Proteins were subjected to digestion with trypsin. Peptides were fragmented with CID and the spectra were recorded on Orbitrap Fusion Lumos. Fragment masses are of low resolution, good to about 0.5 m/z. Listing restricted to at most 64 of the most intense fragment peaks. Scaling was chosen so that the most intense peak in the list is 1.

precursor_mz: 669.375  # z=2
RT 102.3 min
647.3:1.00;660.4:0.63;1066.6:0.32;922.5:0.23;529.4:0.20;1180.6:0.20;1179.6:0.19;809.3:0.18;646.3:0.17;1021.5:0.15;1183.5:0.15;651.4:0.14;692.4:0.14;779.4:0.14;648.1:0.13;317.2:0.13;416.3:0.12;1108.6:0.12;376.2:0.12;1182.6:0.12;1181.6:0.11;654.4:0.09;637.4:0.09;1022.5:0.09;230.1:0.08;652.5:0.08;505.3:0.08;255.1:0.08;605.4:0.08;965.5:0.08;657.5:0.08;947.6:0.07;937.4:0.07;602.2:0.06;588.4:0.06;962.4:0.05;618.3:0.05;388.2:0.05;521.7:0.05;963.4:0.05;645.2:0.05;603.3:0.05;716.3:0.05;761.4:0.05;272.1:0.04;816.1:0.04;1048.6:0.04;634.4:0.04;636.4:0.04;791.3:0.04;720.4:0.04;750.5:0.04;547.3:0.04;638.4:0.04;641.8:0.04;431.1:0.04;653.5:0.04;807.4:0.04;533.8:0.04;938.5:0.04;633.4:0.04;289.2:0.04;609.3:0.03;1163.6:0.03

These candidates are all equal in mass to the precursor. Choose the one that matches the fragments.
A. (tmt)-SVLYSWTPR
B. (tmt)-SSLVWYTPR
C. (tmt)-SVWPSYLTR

Option A: (tmt)-SVLYSWTPR. b and y ion matches: 13 for A, 6 for B and 6 for C.

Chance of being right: 99%
Assigned peaks: 255.1 is y2-NH3; 272.1 is y2; 289.2 is a1; 317.2 is b1; 388.2 is a2; 416.3 is b2; 529.4 is b3; 646.3 is y5; 660.4 is parent-H2O 2+; 692.4 is b4; 761.4 is b5-H2O; 779.4 is b5; 791.3 is y6-H2O; 809.3 is y6; 922.5 is y7; 947.6 is b6-H2O; 965.5 is b6; 1021.5 is y8; 1022.5 is y8 isotope; 1048.6 is b7-H2O; 1066.6 is b7; 1163.6 is b8